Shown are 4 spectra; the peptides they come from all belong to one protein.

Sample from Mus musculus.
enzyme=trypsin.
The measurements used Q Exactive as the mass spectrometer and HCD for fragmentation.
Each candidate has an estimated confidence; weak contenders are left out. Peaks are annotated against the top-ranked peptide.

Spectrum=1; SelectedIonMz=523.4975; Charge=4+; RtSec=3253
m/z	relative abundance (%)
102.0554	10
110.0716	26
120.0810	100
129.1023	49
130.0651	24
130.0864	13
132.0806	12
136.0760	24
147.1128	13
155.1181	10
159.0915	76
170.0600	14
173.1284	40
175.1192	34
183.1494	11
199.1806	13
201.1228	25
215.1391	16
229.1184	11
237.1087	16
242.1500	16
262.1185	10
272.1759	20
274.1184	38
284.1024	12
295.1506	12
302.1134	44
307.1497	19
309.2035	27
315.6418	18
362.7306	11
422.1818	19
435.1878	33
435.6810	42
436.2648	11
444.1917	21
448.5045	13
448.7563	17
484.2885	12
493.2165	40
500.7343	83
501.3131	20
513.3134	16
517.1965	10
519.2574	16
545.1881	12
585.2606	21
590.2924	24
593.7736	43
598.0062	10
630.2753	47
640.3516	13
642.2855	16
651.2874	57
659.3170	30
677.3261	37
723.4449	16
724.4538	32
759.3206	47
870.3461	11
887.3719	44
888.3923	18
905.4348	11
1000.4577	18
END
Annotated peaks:
mz,ion
175.1192,y1
422.1818,y3
493.2165,y4
630.2753,y5
315.6418,y5²⁺
759.3206,y6
887.3719,y7
444.1917,y7²⁺
1000.4577,y8
500.7343,y8²⁺
593.7736,y9²⁺
651.2874,y10²⁺
519.2574,b4
590.2924,b5
677.3261,b6
905.4348,b8
870.3461,y7-NH3
435.1878,y7-H2O²⁺
435.6810,y7-NH3²⁺
585.2606,y9-NH3²⁺
642.2855,y10-H2O²⁺
659.3170,b6-H2O
173.1284,SL-CO internal
201.1228,SL internal
229.1184,LD internal
242.1500,LQ internal
262.1185,NF internal
274.1184,DW-CO internal
302.1134,DW internal
102.0554,E immonium
110.0716,H immonium
120.0810,F immonium
159.0915,W immonium
Match: KNFEASLDWLQEHAC[Carbamidomethyl]SR
Confidence in the match: very strong, 99%

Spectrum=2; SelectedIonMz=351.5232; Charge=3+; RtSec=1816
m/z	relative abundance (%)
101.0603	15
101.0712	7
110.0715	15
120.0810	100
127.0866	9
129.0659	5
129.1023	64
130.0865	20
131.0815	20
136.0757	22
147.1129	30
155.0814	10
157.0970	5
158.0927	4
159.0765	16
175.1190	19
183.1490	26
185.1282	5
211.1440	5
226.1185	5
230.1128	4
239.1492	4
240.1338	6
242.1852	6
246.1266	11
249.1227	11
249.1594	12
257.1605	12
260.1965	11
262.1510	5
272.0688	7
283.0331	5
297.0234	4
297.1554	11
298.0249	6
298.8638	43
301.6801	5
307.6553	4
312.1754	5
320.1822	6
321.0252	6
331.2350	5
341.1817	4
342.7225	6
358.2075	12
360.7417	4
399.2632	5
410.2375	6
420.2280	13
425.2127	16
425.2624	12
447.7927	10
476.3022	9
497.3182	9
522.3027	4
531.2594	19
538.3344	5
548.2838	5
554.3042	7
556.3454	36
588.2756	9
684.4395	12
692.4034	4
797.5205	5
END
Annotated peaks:
mz,ion
147.1129,y1
260.1965,y2
420.2280,y3
548.2838,y4
257.1605,b2
358.2075,b3
129.1023,y1-H2O
130.0865,y1-NH3
242.1852,y2-H2O
531.2594,y4-NH3
239.1492,b2-H2O
240.1338,b2-NH3
120.0810,b2-H2O²⁺
341.1817,b3-NH3
101.0712,Q immonium
Match: KQTFQC[Carbamidomethyl]LK
Confidence in the match: very strong, 99%
Likely also present: TGPIKPQAIK, 3+, precursor 351.55. Ions: b2 159.0765, y3 331.2350, y5 556.3454, y6 684.4395, y7 797.5205

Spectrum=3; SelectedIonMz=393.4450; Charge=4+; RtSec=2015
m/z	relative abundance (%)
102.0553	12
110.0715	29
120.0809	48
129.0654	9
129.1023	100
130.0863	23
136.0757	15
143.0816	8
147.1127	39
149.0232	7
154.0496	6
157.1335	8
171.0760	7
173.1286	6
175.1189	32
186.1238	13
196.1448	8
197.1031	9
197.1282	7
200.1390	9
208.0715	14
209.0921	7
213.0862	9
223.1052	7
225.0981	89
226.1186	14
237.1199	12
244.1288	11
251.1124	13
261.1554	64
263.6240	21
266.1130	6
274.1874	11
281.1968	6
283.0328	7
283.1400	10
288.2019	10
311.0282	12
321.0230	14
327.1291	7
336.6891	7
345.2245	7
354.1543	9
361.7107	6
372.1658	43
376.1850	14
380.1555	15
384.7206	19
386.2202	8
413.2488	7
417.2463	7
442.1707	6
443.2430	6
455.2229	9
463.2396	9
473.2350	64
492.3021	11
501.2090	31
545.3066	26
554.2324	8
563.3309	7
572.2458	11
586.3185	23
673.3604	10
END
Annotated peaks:
mz,ion
147.1127,y1
261.1554,y2
376.1850,y3
473.2350,y4
237.1199,y4²⁺
586.3185,y5
386.2202,y7²⁺
443.2430,y8²⁺
225.0981,b2
372.1658,b3
501.2090,b4
572.2458,b5
129.1023,y1-H2O
130.0863,y1-NH3
244.1288,y2-NH3
455.2229,y4-H2O
354.1543,b3-H2O
554.2324,b5-H2O
197.1031,a2
186.1238,GK internal
213.0862,PD internal
327.1291,PDN internal
413.2488,NGKL internal
102.0553,E immonium
110.0715,H immonium
120.0809,F immonium
Match: SHFEANNGKLPDNK
Confidence in the match: very strong, 99%

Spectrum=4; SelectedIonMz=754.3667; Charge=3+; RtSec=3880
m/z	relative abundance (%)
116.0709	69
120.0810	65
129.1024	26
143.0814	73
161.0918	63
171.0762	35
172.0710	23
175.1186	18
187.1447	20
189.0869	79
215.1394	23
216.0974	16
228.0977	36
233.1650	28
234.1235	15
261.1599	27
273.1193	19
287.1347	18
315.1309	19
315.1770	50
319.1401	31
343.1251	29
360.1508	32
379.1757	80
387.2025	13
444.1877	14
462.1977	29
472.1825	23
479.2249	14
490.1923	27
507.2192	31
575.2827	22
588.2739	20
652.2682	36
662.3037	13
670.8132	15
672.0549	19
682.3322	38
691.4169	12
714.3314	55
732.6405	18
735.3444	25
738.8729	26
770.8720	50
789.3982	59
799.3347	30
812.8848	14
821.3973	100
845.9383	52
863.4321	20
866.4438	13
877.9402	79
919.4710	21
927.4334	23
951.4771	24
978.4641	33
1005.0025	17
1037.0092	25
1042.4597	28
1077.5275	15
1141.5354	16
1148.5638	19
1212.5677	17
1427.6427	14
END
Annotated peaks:
mz,ion
175.1186,y1
379.1757,y3
652.2682,y6
799.3347,y7
927.4334,y8
1042.4597,y9
1141.5354,y10
1212.5677,y11
670.8132,y12²⁺
1427.6427,y13
714.3314,y13²⁺
770.8720,y14²⁺
821.3973,y15²⁺
877.9402,y16²⁺
951.4771,y17²⁺
1037.0092,y19²⁺
189.0869,b2
360.1508,b4
507.2192,b5
315.1770,y3-CH4SO
588.2739,y6-CH4SO
735.3444,y7-CH4SO
863.4321,y8-CH4SO
978.4641,y9-CH4SO
1077.5275,y10-CH4SO
1148.5638,y11-CH4SO
662.3037,y12-NH3²⁺
682.3322,y13-CH4SO²⁺
738.8729,y14-CH4SO²⁺
789.3982,y15-CH4SO²⁺
812.8848,y15-NH3²⁺
845.9383,y16-CH4SO²⁺
919.4710,y17-CH4SO²⁺
1005.0025,y19-CH4SO²⁺
171.0762,b2-H2O
228.0977,b3-H2O
343.1251,b4-NH3
490.1923,b5-NH3
161.0918,a2
479.2249,a5
172.0710,GN internal
187.1447,LT-CO internal
215.1394,LT internal
216.0974,SQ internal
233.1650,FL-CO internal
261.1599,FL internal
273.1193,TGN internal
287.1347,SQA internal
319.1401,GNF internal
120.0810,F immonium
Match: STGNFLTLSQAVDKFSADGM[Oxidation]R
Confidence in the match: very strong, 99%

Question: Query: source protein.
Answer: Leucine--tRNA ligase, cytoplasmic (Lars1, Q8BMJ2).

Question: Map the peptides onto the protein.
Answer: KQTFQCLK (543-550), KNFEASLDWLQEHACSR (561-577), STGNFLTLSQAVDKFSADGMR (722-742), SHFEANNGKLPDNK (959-972).

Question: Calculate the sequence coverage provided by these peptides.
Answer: Coverage by residue: 60 of 1178 (5%).